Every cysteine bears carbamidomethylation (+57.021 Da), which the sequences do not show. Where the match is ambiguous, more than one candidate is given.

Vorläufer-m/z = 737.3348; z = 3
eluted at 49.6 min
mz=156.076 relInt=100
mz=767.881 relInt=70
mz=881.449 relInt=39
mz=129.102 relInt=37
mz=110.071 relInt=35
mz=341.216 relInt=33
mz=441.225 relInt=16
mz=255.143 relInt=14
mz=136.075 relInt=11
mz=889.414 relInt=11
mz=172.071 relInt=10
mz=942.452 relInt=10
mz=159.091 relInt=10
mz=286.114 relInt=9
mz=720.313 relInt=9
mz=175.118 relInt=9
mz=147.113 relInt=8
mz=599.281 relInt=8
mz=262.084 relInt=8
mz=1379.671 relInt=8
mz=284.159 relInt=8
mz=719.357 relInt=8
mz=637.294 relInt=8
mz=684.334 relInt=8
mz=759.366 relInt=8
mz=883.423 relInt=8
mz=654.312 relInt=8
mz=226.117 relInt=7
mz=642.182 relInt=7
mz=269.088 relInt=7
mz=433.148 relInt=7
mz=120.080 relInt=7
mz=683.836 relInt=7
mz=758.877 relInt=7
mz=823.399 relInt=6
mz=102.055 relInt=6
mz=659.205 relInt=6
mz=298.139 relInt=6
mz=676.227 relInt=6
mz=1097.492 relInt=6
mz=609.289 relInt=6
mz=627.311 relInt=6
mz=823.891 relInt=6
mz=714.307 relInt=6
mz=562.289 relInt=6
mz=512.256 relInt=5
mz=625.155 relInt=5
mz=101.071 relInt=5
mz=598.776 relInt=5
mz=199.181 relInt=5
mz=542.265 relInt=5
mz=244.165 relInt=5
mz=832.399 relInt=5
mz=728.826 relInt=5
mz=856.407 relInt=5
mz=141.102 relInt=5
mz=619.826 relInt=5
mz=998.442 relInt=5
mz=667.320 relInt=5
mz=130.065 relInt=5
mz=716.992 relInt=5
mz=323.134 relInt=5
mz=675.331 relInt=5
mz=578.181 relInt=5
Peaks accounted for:
  156.076 y1 +H
  255.143 y2 +V
  441.225 y3 +W
  542.265 y4 +T
  881.449 y7 +PEL
  562.289 y9(2+) +NK
  683.836 y11(2+) +EN
  719.357 y12(2+) +A
  767.881 y13(2+) +P
  832.399 y14(2+) +E
  889.414 y15(2+) +N
  172.071 b2 +NG
  286.114 b3 +N
  433.148 b4 +M[+15.9949]
  676.227 b6 +NE
  675.331 y11-NH3(2+)
  758.877 y13-H2O(2+)
  759.366 y13-NH3(2+)
  823.399 y14-H2O(2+)
  823.891 y14-NH3(2+)
  269.088 b3-NH3
  659.205 b6-NH3
  262.084 internal NM[+15.9949]
  298.139 internal EPA
  627.311 internal PELTW
  654.312 internal PAENNK
  102.055 Imm-E
  110.071 Imm-H
  159.091 Imm-W
  684.334 y11(2+) M+1
Rank 1: NGNM[+15.9949]NEPAENNKPELTWVH
Confidence: 0.99
Molecular formula: C93H140N28O33S | Calculated mass: 2208.9858 Da | Precursor mass error: -1.5 ppm | Matched intensity: 62% | Bond coverage: 13 of 18 | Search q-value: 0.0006 | Protein match: Ubiquitin carboxyl-terminal hydrolase 46 (USP46, P62068) | Protein's organism: Homo sapiens | Measured neutral mass: 2208.983 Da | Specificity: one end was not made by the enzyme

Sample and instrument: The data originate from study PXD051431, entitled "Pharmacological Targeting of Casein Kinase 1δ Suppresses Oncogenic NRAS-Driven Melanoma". Sample organism: Homo sapiens. Sample conditions: material: cells; treatment: bait: FLAG-S-USP46; extract: tandem affinity purification (anti-FLAG then S-protein). enzyme=trypsin. The spectra come from Q Exactive, and fragmentation was by HCD.